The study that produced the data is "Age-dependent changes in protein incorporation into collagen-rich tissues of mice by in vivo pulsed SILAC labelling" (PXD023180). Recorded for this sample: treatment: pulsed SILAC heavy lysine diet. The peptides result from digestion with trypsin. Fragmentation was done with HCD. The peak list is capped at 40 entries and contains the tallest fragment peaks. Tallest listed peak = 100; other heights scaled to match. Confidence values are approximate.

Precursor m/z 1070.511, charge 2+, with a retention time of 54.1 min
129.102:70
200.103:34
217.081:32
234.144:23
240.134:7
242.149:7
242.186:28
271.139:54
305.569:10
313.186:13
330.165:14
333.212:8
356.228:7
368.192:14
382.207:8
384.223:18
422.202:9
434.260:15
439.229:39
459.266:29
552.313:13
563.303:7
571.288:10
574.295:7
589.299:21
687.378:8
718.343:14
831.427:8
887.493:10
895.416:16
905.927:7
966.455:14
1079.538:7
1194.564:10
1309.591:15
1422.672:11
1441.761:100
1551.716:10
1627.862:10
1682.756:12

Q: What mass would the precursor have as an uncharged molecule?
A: (m/z − 1.00728) × 2 = 2139.007 Da.

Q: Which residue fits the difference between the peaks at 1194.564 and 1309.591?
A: It works out to 115.027, which fits aspartate (D) (residue mass 115.027).

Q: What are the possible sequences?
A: SELKMEIDDLASNMETVSK, probability 99%

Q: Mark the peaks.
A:
234.144	y(2)
333.212	y(3)
434.260	y(4)
563.303	y(5)
895.416	y(8)
966.455	y(9)
1079.538	y(10)
1194.564	y(11)
1309.591	y(12)
1422.672	y(13)
1551.716	y(14)
1682.756	y(15)
905.927	y(16)^2+
217.081	b(2)
330.165	b(3)
589.299	b(5)
718.343	b(6)
831.427	b(7)
129.102	y(1)-H2O
571.288	b(5)-H2O

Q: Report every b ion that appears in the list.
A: b2, b3, b5, b6 and b7.

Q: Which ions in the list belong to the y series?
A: y2, y3, y4, y5, y8, y9, y10, y11, y12, y13, y14, y15 and y16.

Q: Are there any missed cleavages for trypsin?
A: Missed sites: 1, after K4.

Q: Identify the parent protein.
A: Myosin-4 (Myh4, Q5SX39), residues 1226 to 1244.